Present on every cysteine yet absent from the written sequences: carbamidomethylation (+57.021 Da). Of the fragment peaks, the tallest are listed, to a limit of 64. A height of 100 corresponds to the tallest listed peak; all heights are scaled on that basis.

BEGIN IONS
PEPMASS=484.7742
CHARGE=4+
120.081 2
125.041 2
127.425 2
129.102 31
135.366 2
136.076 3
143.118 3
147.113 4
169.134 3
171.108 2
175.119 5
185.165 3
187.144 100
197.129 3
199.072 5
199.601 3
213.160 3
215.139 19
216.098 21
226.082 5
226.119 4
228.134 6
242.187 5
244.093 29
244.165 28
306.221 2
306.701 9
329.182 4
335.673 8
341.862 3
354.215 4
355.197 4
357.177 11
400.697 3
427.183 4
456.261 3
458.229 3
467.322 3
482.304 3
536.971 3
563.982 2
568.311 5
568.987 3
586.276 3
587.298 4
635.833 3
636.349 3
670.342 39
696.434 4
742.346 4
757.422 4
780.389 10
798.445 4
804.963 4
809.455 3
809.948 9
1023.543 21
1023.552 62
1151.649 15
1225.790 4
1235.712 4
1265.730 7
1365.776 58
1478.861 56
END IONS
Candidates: {"TLNEITLKPQKPAEEPK": "99%"}
Modified residues: none
Molecular formula: C86H146N22O28
Calculated monoisotopic mass: 1935.0677 Da
Precursor mass error: +0.0 ppm
Explained intensity: 70%
Cleavages seen: 10 of 16
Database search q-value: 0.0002
Protein match: ATP-dependent RNA helicase (LOC113496661, A0A7E5VTV9)
Residues: 45-61
Residues the ladder does not order: T1-L2, T6-L7, P9-Q10, P12-E15
Marked peaks:
147.113,y1
244.165,y2
670.342,y6
335.673,y6^2+
798.445,y7
1023.543,y9
1151.649,y10
1365.776,y12
1478.861,y13
215.139,b2
329.182,b3
458.229,b4
129.102,y1-18
355.197,y3-18
197.129,b2-18
187.144,a2
216.098,internal NE-28
226.082,internal NE-18
226.119,internal PQ
228.134,internal LN
242.187,internal LK
244.093,internal NE
354.215,internal KPQ
357.177,internal LNE
427.183,internal PAEE

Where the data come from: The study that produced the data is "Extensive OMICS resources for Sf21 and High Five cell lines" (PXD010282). The study covers Spodoptera frugiperda and Trichoplusia ni. Sample conditions: strain: High Five; material: cells; extract: tryptic peptides, high pH reversed-phase prefractionated; method: MaxQuant Andromeda peak list, HCD FTMS. Digestion of the proteins employed trypsin. Processing: isotope clusters collapsed and converted to charge 1; other peaks left as measured.